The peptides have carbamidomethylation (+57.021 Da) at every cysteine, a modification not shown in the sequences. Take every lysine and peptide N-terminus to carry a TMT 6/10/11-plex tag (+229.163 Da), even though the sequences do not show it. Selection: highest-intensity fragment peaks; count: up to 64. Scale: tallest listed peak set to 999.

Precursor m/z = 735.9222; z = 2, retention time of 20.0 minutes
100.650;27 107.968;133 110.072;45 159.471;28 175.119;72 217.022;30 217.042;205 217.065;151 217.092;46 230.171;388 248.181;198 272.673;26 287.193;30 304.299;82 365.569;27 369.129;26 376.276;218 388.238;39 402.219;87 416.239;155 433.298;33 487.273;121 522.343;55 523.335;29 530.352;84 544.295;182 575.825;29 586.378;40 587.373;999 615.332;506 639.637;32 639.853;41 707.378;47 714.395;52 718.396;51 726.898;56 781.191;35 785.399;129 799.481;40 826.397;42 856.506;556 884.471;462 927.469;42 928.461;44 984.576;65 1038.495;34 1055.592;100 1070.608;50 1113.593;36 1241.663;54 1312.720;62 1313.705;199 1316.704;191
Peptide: GEAGAP[+15.9949]GVPGGK (prob. 75%)
Observed mass: 1469.830 Da
What each peak is:
230.171  cleaved tag
287.193  b1
376.276  y1
388.238  a2
416.239  b2
433.298  y2
487.273  b3
544.295  b4
587.373  y4
615.332  b5
785.399  b7
856.506  y7
884.471  b8
984.576  y9

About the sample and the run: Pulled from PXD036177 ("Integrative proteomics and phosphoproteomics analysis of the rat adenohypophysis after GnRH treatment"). The sample was taken from Rattus norvegicus. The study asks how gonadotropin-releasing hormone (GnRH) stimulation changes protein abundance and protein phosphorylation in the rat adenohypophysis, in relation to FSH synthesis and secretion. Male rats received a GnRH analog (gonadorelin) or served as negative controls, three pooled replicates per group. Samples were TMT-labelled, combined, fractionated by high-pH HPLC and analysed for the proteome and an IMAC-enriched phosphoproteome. Sample conditions: material: adenohypophysis; multiplexed conditions: negative control and GnRH (gonadorelin) treated. Protease used: trypsin. The measurements used Q Exactive HF as the mass spectrometer and HCD for fragmentation.